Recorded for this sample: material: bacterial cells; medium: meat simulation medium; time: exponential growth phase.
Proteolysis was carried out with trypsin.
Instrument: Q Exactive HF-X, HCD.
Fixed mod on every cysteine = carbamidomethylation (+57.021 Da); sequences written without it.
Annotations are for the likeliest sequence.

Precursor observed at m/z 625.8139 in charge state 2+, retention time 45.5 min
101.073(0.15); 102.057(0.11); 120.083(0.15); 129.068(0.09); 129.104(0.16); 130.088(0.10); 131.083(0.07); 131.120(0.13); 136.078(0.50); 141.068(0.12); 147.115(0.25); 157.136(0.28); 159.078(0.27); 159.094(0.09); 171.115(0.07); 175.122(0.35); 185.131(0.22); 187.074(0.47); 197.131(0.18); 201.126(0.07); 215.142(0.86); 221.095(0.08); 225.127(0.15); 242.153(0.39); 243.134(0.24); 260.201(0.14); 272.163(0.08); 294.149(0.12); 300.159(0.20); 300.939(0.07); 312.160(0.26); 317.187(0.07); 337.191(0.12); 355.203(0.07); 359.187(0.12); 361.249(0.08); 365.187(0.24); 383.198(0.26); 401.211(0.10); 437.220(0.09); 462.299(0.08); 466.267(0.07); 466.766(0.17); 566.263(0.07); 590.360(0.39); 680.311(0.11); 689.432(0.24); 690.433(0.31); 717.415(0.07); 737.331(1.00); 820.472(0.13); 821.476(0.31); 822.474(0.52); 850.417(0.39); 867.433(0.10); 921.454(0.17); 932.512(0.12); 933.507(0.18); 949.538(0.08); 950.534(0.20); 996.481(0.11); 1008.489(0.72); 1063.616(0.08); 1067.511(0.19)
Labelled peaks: 175.12 [y1] | 437.22 [y3] | 566.26 [y4] | 680.31 [y5] | 737.33 [y6] | 850.42 [y7] | 921.45 [y8] | 1008.49 [y9] | 243.13 [b2] | 401.21 [b4] | 225.13 [b2-H2O] | 312.16 [b3-H2O] | 383.20 [b4-H2O] | 102.06 [a1] | 215.14 [a2] | 242.15 [ALG internal] | 272.16 [ISA internal] | 120.08 [imm. F]
Possible identities:
  EISALGNEFDR, very strong
Modifications: none; Chemical formula: C53H83N15O20; Monoisotopic mass: 1249.5939 Da; Protein: High-affinity heme uptake system protein IsdE (isdE, A0AAW8RE61); Observed mass: 1249.613 Da; Cleavage: one end was not made by the enzyme; Order not shown by the fragments: E1-I2, F9-D10